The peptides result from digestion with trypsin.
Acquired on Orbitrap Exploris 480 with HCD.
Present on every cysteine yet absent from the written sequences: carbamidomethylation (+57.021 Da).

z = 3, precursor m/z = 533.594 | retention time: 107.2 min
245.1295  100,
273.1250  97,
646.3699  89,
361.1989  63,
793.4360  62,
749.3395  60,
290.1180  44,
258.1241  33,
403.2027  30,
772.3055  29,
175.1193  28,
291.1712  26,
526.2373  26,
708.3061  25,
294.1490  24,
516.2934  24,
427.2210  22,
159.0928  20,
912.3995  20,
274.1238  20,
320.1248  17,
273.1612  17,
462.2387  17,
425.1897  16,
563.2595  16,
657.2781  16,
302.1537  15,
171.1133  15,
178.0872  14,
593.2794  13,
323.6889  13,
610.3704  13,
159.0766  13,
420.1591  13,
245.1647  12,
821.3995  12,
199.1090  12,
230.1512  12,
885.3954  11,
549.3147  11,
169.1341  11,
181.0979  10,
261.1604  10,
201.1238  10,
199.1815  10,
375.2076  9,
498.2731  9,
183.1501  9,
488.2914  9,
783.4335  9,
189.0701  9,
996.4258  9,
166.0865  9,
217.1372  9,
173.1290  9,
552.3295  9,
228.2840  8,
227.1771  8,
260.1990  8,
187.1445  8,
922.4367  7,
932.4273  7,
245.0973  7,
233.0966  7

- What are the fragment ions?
  y2 +M[Oxidation]K at 294.1490, y3 +M at 425.1897, y4 +T at 526.2373, y5 +M at 657.2781, y6 +D at 772.3055, y7 +L at 885.3954, b2 +TG at 159.0766, b3 +M at 290.1180, b4 +L at 403.2027, y2-CH4SO at 230.1512, y4-CH4SO at 462.2387, y5-CH4SO at 593.2794, y6-CH4SO at 708.3061, y8-CH4SO at 922.4367, b5-H2O at 498.2731, a4 at 375.2076

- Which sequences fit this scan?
  TGMLLPTLDMTMM[Oxidation]K - probable; TGMLLPTLDMTM[Oxidation]MK - unlikely

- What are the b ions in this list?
  b2, b3 and b4.

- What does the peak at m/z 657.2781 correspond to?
  The signal at m/z 657.2781 corresponds to y5, namely the last 5 residues (MTMMK), charge 1+.

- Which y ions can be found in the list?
  y2, y3, y4, y5, y6 and y7.